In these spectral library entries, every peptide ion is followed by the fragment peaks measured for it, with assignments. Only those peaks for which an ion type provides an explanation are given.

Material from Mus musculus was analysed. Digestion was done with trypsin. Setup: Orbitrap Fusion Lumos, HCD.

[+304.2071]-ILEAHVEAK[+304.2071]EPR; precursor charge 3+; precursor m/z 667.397
110.07 24 imm(H)
175.12 17 y1+
272.17 100 y2+
305.21 18 cleaved tag
390.30 12 a1+
418.30 34 b1+
434.76 17 b5++
452.78 12 y5++
531.38 18 b2+
548.82 10 b7++
635.36 10 y8++
660.43 29 b3+
661.72 8 parent-NH3+++
670.88 19 y9++
731.46 42 b4+
735.40 8 y10++
791.95 25 y11++
800.49 11 b9++
865.01 28 b10++
868.52 16 b5+
904.55 14 y5+
967.59 8 b6+
1033.60 31 y6+
1096.64 9 b7+
1132.67 24 y7+
1269.72 17 y8+
1340.76 14 y9+
1469.80 10 y10+
1582.89 8 y11+
Est. probability: 0.99